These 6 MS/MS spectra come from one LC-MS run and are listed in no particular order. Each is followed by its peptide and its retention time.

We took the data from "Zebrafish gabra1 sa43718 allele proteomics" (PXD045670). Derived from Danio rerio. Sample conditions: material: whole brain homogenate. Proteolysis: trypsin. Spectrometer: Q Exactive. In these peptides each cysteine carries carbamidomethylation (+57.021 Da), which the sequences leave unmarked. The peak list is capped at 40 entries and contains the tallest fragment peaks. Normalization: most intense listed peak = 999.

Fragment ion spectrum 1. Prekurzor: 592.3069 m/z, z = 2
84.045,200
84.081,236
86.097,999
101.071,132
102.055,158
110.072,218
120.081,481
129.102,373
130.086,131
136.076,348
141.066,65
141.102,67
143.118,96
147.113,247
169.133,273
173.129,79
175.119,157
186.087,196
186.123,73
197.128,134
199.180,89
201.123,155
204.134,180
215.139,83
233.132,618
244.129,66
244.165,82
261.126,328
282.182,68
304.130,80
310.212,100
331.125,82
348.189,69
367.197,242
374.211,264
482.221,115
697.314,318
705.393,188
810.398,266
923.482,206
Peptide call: M[Oxidation]LLLSQDYGK
Estimated confidence: 0.99
Assignments: {"imm. Q-NH3": 84.05, "imm. K-NH3": 84.08, "imm. L/I": 86.10, "imm. Q": 101.07, "y1-H2O": 129.10, "y1-NH3": 130.09, "imm. Y": 136.08, "y1": 147.11, "int LS-CO": 173.13, "y2-H2O": 186.12, "b2-CH4SO": 197.13, "int LS": 201.12, "y2": 204.13, "a2": 233.13, "b2": 261.13, "b3-CH4SO": 310.21, "int SQD": 331.13, "y3": 367.20, "b3": 374.21, "y4": 482.22, "y6": 697.31, "y7": 810.40, "y8": 923.48}
Recorded at 134.4 min

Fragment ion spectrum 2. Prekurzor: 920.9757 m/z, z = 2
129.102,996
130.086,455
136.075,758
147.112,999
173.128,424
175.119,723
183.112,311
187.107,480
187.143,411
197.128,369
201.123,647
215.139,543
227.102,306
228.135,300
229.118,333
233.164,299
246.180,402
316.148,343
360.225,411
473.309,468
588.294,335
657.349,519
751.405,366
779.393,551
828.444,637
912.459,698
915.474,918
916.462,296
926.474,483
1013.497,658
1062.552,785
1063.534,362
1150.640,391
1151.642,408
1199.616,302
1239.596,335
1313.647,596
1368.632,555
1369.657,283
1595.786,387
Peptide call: ISLDVNHFSPEELNVK
Estimated confidence: 0.99
Assignments: {"y1-H2O": 129.10, "y1-NH3": 130.09, "y1": 147.11, "a2": 173.13, "b2-H2O": 183.11, "b2": 201.12, "int PE": 227.10, "int LN": 228.14, "int LD": 229.12, "y2": 246.18, "int SLD": 316.15, "y3": 360.23, "y4": 473.31, "a7": 751.41, "b7": 779.39, "y7": 828.44, "p-NH3++": 912.46, "y8": 915.47, "b8": 926.47, "b9": 1013.50, "y9": 1062.55, "y10": 1199.62, "b11": 1239.60, "y11": 1313.65, "b12": 1368.63, "b14": 1595.79}
Recorded at 161.6 min

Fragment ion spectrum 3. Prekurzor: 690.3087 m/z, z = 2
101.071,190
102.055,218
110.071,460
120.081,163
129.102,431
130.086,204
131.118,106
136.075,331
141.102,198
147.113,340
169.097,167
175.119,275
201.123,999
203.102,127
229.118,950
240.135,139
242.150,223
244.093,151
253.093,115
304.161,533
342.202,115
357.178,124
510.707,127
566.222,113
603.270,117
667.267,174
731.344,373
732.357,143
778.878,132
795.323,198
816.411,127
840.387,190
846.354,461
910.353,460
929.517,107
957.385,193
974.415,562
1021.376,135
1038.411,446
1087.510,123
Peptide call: DLIQDQTM[Oxidation]DER
Estimated confidence: 0.99
Assignments: {"imm. Q": 101.07, "imm. E": 102.06, "y1": 175.12, "a2": 201.12, "b2": 229.12, "int IQ": 242.15, "int QD": 244.09, "y2": 304.16, "b3": 342.20, "int IQD": 357.18, "y8-H2O++": 510.71, "y4": 566.22, "y5-CH4SO": 603.27, "y5": 667.27, "y6": 795.32, "y7-CH4SO": 846.35, "y7": 910.35, "y8-CH4SO": 974.42, "y8": 1038.41}
Recorded at 118.6 min

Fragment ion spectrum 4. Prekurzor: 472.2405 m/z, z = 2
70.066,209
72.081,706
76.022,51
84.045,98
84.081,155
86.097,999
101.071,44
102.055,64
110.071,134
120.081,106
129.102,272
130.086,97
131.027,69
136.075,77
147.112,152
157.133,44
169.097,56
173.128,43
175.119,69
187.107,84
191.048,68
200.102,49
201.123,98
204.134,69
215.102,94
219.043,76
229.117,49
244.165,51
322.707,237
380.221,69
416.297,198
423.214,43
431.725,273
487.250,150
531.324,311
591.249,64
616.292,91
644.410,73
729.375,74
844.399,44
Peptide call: VDIEGPEGK
Estimated confidence: 0.99
Assignments: {"imm. P": 70.07, "imm. V": 72.08, "imm. E-H2O": 84.05, "imm. K-NH3": 84.08, "imm. L/I": 86.10, "imm. E": 102.06, "y1-H2O": 129.10, "y1-NH3": 130.09, "y1": 147.11, "a2": 187.11, "int DI-CO": 201.12, "y2": 204.13, "b2": 215.10, "int DI": 229.12, "y5": 487.25, "y6": 616.29, "y7": 729.38, "y8": 844.40}
Recorded at 99.2 min

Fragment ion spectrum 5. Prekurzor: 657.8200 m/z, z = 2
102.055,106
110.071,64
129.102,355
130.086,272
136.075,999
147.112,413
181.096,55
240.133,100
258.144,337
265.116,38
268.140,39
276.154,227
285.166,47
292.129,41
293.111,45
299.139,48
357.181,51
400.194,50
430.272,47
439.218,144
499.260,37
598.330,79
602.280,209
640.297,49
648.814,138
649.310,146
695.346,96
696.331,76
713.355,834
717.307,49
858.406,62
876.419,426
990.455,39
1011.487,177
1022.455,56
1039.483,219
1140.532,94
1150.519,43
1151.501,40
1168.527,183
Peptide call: QRDVVDYYEK
Estimated confidence: 0.99
Assignments: {"imm. E": 102.06, "y1-H2O": 129.10, "y1-NH3": 130.09, "imm. Y": 136.08, "y1": 147.11, "y2-H2O": 258.14, "int YE-CO": 265.12, "b2-NH3": 268.14, "y2": 276.15, "b2": 285.17, "int YE": 293.11, "b6++": 357.18, "b3": 400.19, "y3": 439.22, "b4": 499.26, "b5": 598.33, "y4": 602.28, "p-H2O++": 648.81, "p-NH3++": 649.31, "b6-H2O": 695.35, "b6-NH3": 696.33, "b6": 713.36, "y5": 717.31, "b7-H2O": 858.41, "b7": 876.42, "a8": 1011.49, "b8-NH3": 1022.46, "b8": 1039.48, "a9": 1140.53, "b9-H2O": 1150.52, "b9-NH3": 1151.50, "b9": 1168.53}
Recorded at 104.6 min

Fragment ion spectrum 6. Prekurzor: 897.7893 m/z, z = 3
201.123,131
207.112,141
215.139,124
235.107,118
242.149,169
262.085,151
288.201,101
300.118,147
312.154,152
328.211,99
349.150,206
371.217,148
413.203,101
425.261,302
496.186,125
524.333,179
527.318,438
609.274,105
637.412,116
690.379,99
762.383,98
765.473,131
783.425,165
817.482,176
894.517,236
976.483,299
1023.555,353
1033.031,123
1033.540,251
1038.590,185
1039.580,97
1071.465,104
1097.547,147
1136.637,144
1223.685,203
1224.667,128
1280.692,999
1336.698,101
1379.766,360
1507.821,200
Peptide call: YANM[Oxidation]LNGYQLQVGSLEEQLVHLR
Estimated confidence: 0.99
Assignments: {"int SL": 201.12, "a2": 207.11, "b2": 235.11, "int QL": 242.15, "int NM[Oxidation]": 262.09, "y2": 288.20, "b3": 349.15, "y3": 425.26, "b4": 496.19, "y4": 524.33, "b5": 609.27, "y5": 637.41, "y12++": 690.38, "y6": 765.47, "y7": 894.52, "y8": 1023.56, "y18-H2O++": 1033.03, "y18-NH3++": 1033.54, "b9": 1071.47, "y9": 1136.64, "y10": 1223.69, "y11": 1280.69, "y12": 1379.77, "y13": 1507.82}
Recorded at 173.3 min